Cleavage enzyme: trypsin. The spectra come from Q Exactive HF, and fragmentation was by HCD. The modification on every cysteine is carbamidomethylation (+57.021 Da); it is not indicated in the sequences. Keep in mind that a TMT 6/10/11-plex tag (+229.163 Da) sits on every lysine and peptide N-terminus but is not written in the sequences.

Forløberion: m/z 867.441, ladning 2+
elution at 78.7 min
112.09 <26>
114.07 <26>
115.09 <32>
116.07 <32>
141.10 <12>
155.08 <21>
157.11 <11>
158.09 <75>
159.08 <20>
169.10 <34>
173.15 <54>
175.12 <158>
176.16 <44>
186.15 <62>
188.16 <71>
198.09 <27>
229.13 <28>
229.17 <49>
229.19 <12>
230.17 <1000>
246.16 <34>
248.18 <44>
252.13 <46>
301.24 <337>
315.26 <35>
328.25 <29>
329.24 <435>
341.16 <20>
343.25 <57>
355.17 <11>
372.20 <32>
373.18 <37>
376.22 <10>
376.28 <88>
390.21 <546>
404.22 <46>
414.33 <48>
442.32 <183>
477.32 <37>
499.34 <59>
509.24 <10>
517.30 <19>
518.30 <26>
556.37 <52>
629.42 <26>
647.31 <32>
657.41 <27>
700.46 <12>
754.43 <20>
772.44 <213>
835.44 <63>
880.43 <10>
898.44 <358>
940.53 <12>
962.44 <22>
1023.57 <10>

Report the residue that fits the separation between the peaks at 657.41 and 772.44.
The gap amounts to 115.03; the matching residue is aspartate (D) at residue mass 115.03.

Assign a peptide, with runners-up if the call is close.
VLGGTDPAM(ox)AADGSAR
Confidence: 99%

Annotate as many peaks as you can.
175.12 y1
246.16 y2
390.21 y4
647.31 y7
962.44 y10
329.24 b1
442.32 b2
499.34 b3
556.37 b4
657.41 b5
772.44 b6
940.53 b8
157.11 y1-18
158.09 y1-17
229.13 y2-17
372.20 y4-18
373.18 y4-17
898.44 y10-64
754.43 b6-18
1023.57 b9-64
301.24 a1
414.33 a2
629.42 a5
835.44 parent-64^2
141.10 internal PA-28
159.08 internal GT
169.10 internal PA
112.09 imm R-17
230.17 cleaved tag

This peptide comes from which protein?
Nucleoside-diphosphate kinase (EMIHUDRAFT_471332, R1B267), residues 93 to 108 (not unique: other genes encoding it, 2).

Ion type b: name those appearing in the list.
b1, b2, b3, b4, b5, b6 and b8.